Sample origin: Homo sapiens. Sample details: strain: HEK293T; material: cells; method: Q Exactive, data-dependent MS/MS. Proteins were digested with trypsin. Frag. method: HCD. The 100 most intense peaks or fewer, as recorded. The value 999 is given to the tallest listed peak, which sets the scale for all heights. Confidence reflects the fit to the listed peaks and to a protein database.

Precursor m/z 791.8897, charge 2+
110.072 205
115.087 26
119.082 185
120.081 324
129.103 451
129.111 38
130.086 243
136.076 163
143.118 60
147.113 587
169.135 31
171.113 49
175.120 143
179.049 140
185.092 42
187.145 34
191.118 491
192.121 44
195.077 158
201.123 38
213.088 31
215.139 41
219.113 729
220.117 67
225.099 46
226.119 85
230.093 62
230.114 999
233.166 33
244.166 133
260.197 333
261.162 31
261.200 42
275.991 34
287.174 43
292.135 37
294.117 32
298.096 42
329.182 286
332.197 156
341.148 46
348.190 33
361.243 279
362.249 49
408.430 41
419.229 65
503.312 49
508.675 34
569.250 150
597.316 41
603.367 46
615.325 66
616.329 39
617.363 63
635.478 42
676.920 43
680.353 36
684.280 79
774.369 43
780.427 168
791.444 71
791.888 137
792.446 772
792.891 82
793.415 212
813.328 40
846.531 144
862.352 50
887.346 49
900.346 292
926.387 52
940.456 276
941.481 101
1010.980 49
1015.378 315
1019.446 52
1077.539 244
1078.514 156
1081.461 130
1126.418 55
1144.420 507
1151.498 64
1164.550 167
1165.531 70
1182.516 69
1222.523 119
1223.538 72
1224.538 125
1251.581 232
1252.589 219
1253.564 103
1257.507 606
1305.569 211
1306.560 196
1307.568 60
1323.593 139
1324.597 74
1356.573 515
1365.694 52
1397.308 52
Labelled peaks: 147.113 y1, 260.197 y2, 361.243 y3, 617.363 y6, 780.427 y7, 940.456 y8, 1164.550 y10, 1251.581 y11, 219.113 b2, 332.197 b3, 419.229 b4, 1151.498 b10, 1222.523 b11, 1323.593 b12, 129.103 y1-H2O, 130.086 y1-NH3, 1305.569 b12-H2O, 191.118 a2, 791.888 precursor²⁺, 348.190 FLS internal, 110.072 immonium H, 120.081 immonium F, 136.076 immonium Y, 192.121 a2 13C, 220.117 b2 13C, 261.200 y2 13C, 362.249 y3 13C, 1252.589 y11 13C, 1324.597 b12 13C
What it could be:
- AFLSSHC[Carbamidomethyl]YNAATIK, probability 0.99
Calculated monoisotopic mass: 1581.7610 Da | Precursor error: +2.5 ppm | Share of listed intensity explained: 41% | Bond coverage: 10 of 13 | Protein: Inhibitor of Bruton tyrosine kinase (IBTK, Q9P2D0) | Location: 35-48 | Protein's organism: Homo sapiens | Precursor neutral mass: 1581.765 Da | Order taken from the database: A1-F2, S5-H6, N9-A10